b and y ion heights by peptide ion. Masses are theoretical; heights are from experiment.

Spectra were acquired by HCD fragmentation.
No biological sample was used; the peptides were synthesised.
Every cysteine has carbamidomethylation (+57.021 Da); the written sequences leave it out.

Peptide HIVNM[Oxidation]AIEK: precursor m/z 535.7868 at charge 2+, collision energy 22
147.113 72 = y1; 251.150 711 = b2
276.155 81 = y2; 341.671 27 = b6++
350.219 83 = b3; 398.213 23 = b7++
460.277 15 = y4; 467.257 25 = y8++
682.334 53 = b6; 721.355 127 = y6
795.418 132 = b7; 820.423 999 = y7
924.461 96 = b8; 933.507 237 = y8

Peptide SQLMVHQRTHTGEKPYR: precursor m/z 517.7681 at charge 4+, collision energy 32
175.119 57 = y1; 216.098 312 = b2
218.121 14 = y3++; 329.182 39 = b3
338.182 10 = y2; 375.201 15 = y6++
415.555 9 = y10+++; 425.725 40 = y7++
435.235 100 = y3; 458.241 20 = y11+++
494.254 10 = y8++; 503.927 188 = y12+++
536.950 209 = y13+++; 541.282 12 = b9++
563.330 43 = y4; 580.630 446 = y14+++
618.325 999 = y15+++; 622.828 35 = y10++
661.011 12 = y16+++; 686.858 114 = y11++
692.373 14 = y5; 749.394 45 = y6
753.368 18 = b13++; 755.387 170 = y12++
804.921 121 = y13++; 850.442 41 = y7
870.442 35 = y14++

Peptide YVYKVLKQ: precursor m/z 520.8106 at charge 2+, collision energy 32
147.076 999 = y1; 263.139 436 = b2
275.171 352 = y2; 308.213 35 = y5++
388.255 229 = y3; 389.745 189 = y6++
426.202 61 = b3; 439.279 106 = y7++
487.324 209 = y4; 554.297 62 = b4
615.419 295 = y5; 653.366 309 = b5
766.450 157 = b6; 778.482 913 = y6
877.551 119 = y7; 894.545 35 = b7

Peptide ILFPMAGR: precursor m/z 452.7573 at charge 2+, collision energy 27
175.119 23 = y1; 217.613 6 = y4++
227.175 583 = b2; 232.140 11 = y2
266.139 354 = y5++; 303.178 33 = y3
339.673 338 = y6++; 374.244 36 = b3
434.218 114 = y4; 531.271 999 = y5
678.339 795 = y6; 791.423 128 = y7

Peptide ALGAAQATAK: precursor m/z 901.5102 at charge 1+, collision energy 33
242.150 489 = b3; 313.187 520 = b4
319.198 402 = y3; 384.224 547 = b5
390.235 999 = y4; 512.283 500 = b6
518.293 704 = y5; 583.320 752 = b7
589.330 606 = y6; 717.389 393 = y8

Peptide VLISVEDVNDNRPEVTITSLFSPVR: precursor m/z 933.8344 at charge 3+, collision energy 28
175.119 24 = y1; 213.160 549 = b2
326.244 90 = b3; 371.240 23 = y3
413.276 76 = b4; 458.272 44 = y4
510.298 15 = y9++; 512.344 24 = b5
605.341 94 = y5; 718.425 34 = y6
756.414 22 = b7; 790.899 15 = b14++
801.454 24 = y14++; 805.457 74 = y7
840.434 15 = b15++; 858.476 276 = y15++
906.504 146 = y8; 915.989 47 = y16++
973.010 221 = y17++; 1019.588 38 = y9
1022.545 258 = y18++; 1080.058 325 = y19++
1120.636 44 = y10; 1144.579 688 = y20++
1194.114 323 = y21++; 1219.704 22 = y11
1237.630 999 = y22++; 1294.172 400 = y23++
1348.747 14 = y12; 1350.714 18 = y24++
1354.696 20 = b12; 1445.800 51 = y13

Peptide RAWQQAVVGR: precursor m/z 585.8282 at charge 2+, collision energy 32
175.119 877 = y1; 228.146 130 = b2
232.140 216 = y2; 331.209 151 = y3
335.675 285 = b5++; 371.193 403 = b6++
414.225 95 = b3; 420.727 112 = b7++
430.277 107 = y4; 501.314 232 = y5
542.283 186 = b4; 629.373 268 = y6
670.342 279 = b5; 741.379 555 = b6
757.432 272 = y7; 840.448 974 = b7
939.516 471 = b8; 943.511 501 = y8
996.537 564 = b9; 1014.548 999 = y9

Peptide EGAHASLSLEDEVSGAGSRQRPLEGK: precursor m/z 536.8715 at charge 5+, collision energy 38
147.113 59 = y1; 204.134 106 = y2
333.177 18 = y3; 395.167 61 = b4
419.234 31 = y12+++; 448.244 167 = y13+++
466.204 91 = b5; 481.267 42 = y14+++
543.314 48 = y5; 553.237 68 = b6
564.318 107 = y10++; 599.836 60 = y11++
628.347 302 = y12++; 666.321 77 = b7
671.863 999 = y13++; 721.397 353 = y14++
753.353 132 = b8; 783.391 25 = b23+++
785.918 102 = y15++; 843.432 112 = y16++
866.437 30 = b9; 907.953 42 = y17++

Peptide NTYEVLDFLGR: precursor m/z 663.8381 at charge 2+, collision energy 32
175.119 82 = y1; 216.098 610 = b2
232.140 184 = y2; 345.224 110 = y3
360.706 7 = y6++; 379.161 199 = b3
492.293 591 = y4; 508.204 220 = b4
556.293 6 = y9++; 607.320 600 = y5
720.404 999 = y6; 819.472 857 = y7
835.383 4 = b7; 948.515 922 = y8
1111.578 832 = y9; 1212.626 18 = y10

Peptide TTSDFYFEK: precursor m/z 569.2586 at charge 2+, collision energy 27
147.113 43 = y1; 203.103 287 = b2
276.155 35 = y2; 367.181 3 = y5++
405.162 11 = b4; 423.224 83 = y3
468.211 6 = y7++; 518.735 32 = y8++
552.230 5 = b5; 586.287 84 = y4
715.293 4 = b6; 733.356 147 = y5
848.383 146 = y6; 935.415 999 = y7
1036.462 104 = y8

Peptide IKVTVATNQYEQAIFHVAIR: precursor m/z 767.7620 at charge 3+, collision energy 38
175.119 870 = y1; 242.186 493 = b2
288.203 802 = y2; 341.255 263 = b3
359.240 566 = y3; 442.302 152 = b4
458.309 466 = y4; 595.367 682 = y5
742.436 999 = y6; 855.520 544 = y7
926.557 556 = y8; 1054.616 539 = y9
1183.658 481 = y10; 1346.722 545 = y11
1474.780 171 = y12

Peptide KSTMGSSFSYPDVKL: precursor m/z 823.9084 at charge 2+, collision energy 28
216.134 95 = b2; 260.197 999 = y2
317.182 49 = b3; 359.265 673 = y3
448.222 100 = b4; 474.292 52 = y4
505.244 30 = b5; 571.345 716 = y5
592.276 84 = b6; 679.308 78 = b7
734.408 92 = y6; 758.361 47 = b14++
821.440 104 = y7; 826.376 140 = b8
913.408 152 = b9; 968.509 73 = y8
1055.541 53 = y9; 1076.472 614 = b10
1142.573 52 = y10; 1199.594 156 = y11
1288.551 445 = b12; 1330.635 58 = y12
1387.620 278 = b13; 1431.682 47 = y13
1518.714 66 = y14